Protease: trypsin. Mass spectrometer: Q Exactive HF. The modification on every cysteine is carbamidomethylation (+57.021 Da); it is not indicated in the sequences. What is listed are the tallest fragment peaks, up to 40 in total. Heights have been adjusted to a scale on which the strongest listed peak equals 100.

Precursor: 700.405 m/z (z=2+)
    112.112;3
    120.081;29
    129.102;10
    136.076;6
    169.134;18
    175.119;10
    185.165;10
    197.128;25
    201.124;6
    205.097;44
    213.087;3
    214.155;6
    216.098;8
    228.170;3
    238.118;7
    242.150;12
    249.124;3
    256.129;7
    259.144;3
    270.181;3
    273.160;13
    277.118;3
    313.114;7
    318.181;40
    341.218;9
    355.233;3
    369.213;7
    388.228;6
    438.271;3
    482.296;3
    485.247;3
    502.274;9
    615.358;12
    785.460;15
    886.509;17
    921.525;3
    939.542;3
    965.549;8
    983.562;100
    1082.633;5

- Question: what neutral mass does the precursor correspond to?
  The calculation (m/z − 1.00728) × 2 returns 1398.795 Da.

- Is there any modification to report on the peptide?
  Modifications to report: none.

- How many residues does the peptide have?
  A total of 14 residues.

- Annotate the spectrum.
  175.119 y1
388.228 y4
502.274 y5
886.509 y9
983.562 y10
1082.633 y11
205.097 b2
318.181 b3
785.460 b8
485.247 y5-NH3
965.549 y10-H2O
169.134 internal VP-CO
197.128 internal VP
238.118 internal PTG-H2O
256.129 internal PTG
270.181 internal GLV
341.218 internal LLN
369.213 internal PTGL
482.296 internal PTGLL
120.081 F immonium

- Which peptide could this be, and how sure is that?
  FGLVPTGLLNGVGR, 99%

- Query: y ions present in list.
  y1, y4, y5, y9, y10 and y11.